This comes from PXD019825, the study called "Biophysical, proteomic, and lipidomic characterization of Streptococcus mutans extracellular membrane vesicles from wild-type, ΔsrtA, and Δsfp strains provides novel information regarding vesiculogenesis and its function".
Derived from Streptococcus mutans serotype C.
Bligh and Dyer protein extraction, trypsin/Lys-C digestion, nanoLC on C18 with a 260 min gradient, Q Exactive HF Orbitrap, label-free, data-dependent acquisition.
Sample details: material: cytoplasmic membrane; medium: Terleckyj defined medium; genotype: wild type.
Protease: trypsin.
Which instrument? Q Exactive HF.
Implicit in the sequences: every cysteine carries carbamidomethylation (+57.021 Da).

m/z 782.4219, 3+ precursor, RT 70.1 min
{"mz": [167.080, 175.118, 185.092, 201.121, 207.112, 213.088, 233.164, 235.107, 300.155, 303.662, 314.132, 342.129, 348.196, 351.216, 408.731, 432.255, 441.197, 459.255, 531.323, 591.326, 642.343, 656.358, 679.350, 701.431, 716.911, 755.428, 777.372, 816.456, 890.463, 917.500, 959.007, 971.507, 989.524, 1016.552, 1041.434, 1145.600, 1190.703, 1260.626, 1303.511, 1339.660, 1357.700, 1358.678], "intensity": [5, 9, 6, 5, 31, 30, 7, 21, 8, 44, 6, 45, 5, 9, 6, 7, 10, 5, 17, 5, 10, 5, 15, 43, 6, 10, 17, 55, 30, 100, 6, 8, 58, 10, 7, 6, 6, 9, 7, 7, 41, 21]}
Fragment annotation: 175.118 -> y1, 432.255 -> y3, 531.323 -> y4, 701.431 -> y6, 351.216 -> y6(2+), 235.107 -> b2, 348.196 -> b3, 777.372 -> b7, 890.463 -> b8, 989.524 -> b9, 1339.660 -> y12-NH3, 971.507 -> b9-H2O, 207.112 -> a2, 300.155 -> internal-GEL, 342.129 -> internal-PDE, 441.197 -> internal-VPDE
First choice: SFIDKGELVPDEVTNGIVKER, probability 0.90
Modified residues: none
Mass error: +7.0 ppm
Share of listed intensity explained: 43%
Cleavages seen: 9 of 20
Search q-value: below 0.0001